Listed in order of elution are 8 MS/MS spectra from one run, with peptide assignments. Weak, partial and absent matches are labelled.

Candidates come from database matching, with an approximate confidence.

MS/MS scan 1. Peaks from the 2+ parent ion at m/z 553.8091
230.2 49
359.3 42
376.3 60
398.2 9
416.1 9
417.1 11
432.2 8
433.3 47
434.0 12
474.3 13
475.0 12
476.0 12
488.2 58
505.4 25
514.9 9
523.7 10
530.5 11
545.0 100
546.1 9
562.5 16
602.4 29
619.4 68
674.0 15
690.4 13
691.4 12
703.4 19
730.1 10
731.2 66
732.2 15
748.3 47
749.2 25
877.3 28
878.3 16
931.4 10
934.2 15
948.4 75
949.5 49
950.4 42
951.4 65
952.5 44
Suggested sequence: no confident match

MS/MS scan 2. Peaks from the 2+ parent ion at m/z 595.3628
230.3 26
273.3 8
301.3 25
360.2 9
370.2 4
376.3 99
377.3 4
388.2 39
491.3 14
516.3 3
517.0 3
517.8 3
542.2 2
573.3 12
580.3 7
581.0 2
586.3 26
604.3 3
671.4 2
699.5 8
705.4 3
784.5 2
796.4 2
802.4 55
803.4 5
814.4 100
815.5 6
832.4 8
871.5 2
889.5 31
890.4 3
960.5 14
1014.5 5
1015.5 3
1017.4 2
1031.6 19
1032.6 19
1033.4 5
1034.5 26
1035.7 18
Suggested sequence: [TMT6plex]-ASPTLDK[TMT6plex] 98%
Modifications: a TMT 6/10/11-plex tag on the N-terminus and a TMT 6/10/11-plex tag on K7
Elemental formula: C47[13C]8H94N10[15N]2O16
Calculated monoisotopic mass: 1188.7120 Da
Intensity explained: 67%
Order taken from the database: none
Annotated peaks: a1 (273.3), b1 (301.3), a2 (360.2), b2-H2O (370.2), y1 (376.3), y1 13C (377.3), b2 (388.2), y2 (491.3), y3 (604.3), a5 (671.4), b5 (699.5), y4 (705.4), y5-H2O (784.5), b6-H2O (796.4), y5 (802.4), y5 13C (803.4), b6 (814.4), b6 13C (815.5), y6-H2O (871.5), y6 (889.5), y6 13C (890.4)

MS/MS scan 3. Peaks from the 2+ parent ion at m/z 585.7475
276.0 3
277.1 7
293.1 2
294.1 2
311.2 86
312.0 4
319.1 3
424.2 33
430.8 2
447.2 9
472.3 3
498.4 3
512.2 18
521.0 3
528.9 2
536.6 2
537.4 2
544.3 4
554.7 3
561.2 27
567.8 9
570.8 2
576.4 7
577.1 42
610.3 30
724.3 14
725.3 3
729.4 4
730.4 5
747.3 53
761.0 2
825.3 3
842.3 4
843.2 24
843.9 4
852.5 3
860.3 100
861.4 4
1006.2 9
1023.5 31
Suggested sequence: unknown

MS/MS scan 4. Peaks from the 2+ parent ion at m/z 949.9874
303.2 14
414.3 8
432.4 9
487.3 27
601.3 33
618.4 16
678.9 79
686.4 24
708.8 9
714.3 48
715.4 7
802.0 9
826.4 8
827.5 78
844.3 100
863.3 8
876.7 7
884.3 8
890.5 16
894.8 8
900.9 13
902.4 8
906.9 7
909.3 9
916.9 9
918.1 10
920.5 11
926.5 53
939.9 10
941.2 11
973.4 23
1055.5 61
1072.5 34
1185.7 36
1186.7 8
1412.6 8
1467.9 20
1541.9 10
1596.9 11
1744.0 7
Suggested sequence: [TMT6plex]-QENILVEPEADEQR 99%
Modifications: a TMT 6/10/11-plex tag on the N-terminus
Elemental formula: C77[13C]4H132N21[15N]O30
Calculated monoisotopic mass: 1897.9584 Da
Intensity explained: 75%
Order taken from the database: P8-E9, A10-D11, Q13-R14
Annotated peaks: y2 (303.2), y3-H2O (414.3), y3 (432.4), b2 (487.3), b3 (601.3), y5 (618.4), a4 (686.4), b4 (714.3), b4 13C (715.4), y7-H2O (826.4), b5 (827.5), y7 (844.3), b6-NH3 (909.3), b6 (926.5), prec-H2O 2+ (941.2), y8 (973.4), b7 (1055.5), y9 (1072.5), y10 (1185.7), y10 13C (1186.7), y12 (1412.6), b11 (1467.9), y13 (1541.9), b12 (1596.9)

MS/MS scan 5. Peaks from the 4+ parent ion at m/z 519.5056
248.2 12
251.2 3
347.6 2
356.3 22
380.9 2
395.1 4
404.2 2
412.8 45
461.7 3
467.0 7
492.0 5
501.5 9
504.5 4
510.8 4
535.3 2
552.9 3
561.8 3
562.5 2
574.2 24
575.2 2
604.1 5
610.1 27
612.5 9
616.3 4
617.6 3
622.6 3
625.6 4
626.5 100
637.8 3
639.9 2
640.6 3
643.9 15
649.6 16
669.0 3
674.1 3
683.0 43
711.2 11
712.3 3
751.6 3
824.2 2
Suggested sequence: unidentified

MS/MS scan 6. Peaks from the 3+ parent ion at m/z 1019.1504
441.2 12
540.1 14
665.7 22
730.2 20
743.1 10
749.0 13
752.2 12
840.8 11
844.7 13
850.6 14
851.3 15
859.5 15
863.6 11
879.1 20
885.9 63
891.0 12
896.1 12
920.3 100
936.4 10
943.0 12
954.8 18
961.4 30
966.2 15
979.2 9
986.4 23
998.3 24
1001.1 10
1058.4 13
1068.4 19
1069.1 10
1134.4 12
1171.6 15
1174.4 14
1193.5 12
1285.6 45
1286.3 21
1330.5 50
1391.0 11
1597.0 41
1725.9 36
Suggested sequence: [TMT6plex]-AEQLASGGDLNPDVEPVDVPEDEM[Oxidation]AGR 90%
Modifications: a TMT 6/10/11-plex tag on the N-terminus and oxidation on M24
Elemental formula: C124[13C]4H204N33[15N]O50S
Calculated monoisotopic mass: 3054.4291 Da
Intensity explained: 55%
Order taken from the database: A1-L4, A5-D9, P12-V14, P16-V17, D18-V19, P20-R27
Annotated peaks: y12 2+ (665.7), y13 2+ (730.2), b15 2+ (863.6), y16 2+ (885.9), y8 (920.3), y17 2+ (943.0), b17 2+ (961.4), b9 (1058.4), b19 2+ (1068.4), y10 (1134.4), b10 (1171.6), y23 2+ (1193.5), b11 (1285.6), y12 (1330.5), b15 (1725.9)

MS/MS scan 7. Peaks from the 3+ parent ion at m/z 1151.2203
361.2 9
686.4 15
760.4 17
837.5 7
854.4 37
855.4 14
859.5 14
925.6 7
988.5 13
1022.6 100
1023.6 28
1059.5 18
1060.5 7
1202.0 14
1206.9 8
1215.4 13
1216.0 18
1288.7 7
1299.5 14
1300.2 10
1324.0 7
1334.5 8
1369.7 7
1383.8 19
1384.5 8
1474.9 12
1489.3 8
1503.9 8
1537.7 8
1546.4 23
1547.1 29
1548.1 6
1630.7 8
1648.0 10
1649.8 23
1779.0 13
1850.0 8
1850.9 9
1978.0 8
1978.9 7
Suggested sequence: [TMT6plex]-ESSGGLVEASTSWEEAQGEEHPAPAPLDVSR 99%
Modifications: a TMT 6/10/11-plex tag on the N-terminus
Elemental formula: C144[13C]4H228N39[15N]O55
Calculated monoisotopic mass: 3450.6378 Da
Intensity explained: 81%
Order taken from the database: S3-L6, A9-S12, W13-E14, G18-E19, E20-H21, P22-A23, P24-A25, P26-D28, V29-R31
Annotated peaks: y3 (361.2), y6 (686.4), b6 (760.4), y8 (854.4), y8 13C (855.4), b7 (859.5), b8 (988.5), y10 (1022.6), y10 13C (1023.6), b9 or y19 2+ (1059.5), b21-H2O 2+ or b21-NH3 2+ (1206.9), b21 2+ (1216.0), y12 (1288.7), b23 2+ (1299.5), b12 (1334.5), b25 2+ (1383.8), y14 (1474.9), y29 2+ (1503.9), b28 2+ (1546.4), y30 2+ (1547.1), b30-H2O 2+ or b30-NH3 2+ (1630.7), b14 (1649.8), b15 (1779.0), b16 (1850.0), b16 13C (1850.9), b17 (1978.0), b17 13C (1978.9)

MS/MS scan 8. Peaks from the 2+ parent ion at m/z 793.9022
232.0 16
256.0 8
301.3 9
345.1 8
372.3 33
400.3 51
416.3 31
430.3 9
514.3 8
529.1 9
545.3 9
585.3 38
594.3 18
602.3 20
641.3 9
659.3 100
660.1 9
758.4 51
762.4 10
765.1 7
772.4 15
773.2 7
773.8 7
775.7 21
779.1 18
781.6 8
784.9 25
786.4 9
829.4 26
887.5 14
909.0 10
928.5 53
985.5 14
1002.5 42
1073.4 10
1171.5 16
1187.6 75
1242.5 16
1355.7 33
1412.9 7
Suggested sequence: no reliable match

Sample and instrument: Species listed for the study: Homo sapiens and Mus musculus. The study asks how the CTLH (GID) ubiquitin ligase complex, directed by YPEL5, eliminates RNA-regulatory proteins during late erythropoiesis. These runs are the 12 basic reversed-phase fractions of one TMT-multiplexed proteomics experiment on sorted blood reticulocytes, apparently comparing mice deficient in UBE2H or MAEA (CTLH pathway components) with controls. Conditions of this sample: material: sorted blood reticulocytes; method: TMT multiplexed, SPS-MS3 with FAIMS; fraction: BPRP fraction 04. Proteolytic enzyme: trypsin. Tandem mass spectra were obtained by CID. Fragment tolerance: 0.5 m/z.